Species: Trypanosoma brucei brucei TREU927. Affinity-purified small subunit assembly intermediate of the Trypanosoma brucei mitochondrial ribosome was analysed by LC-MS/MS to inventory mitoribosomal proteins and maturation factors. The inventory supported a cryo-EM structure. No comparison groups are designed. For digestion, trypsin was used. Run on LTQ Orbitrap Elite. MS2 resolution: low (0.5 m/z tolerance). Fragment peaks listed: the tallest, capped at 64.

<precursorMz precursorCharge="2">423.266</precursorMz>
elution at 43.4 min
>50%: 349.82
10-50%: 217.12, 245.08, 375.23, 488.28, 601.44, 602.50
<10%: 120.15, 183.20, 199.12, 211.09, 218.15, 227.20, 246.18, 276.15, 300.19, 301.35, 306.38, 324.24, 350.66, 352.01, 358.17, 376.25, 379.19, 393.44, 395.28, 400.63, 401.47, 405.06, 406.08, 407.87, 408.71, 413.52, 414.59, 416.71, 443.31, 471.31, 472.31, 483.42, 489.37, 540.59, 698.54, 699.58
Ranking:
#1 FPLLSIR 0.99
Mods: none | Matched intensity: 79% | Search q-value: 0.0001
Peaks accounted for:
y6++ 349.82
y5 601.44
y3 375.23
b2 245.08
y4 488.28
a2 217.12
y5 M+1 602.50
b3 358.17
y6 698.54
y5++ 301.35
y4 M+1 489.37
y3 M+1 376.25
a4 443.31
y6 M+1 699.58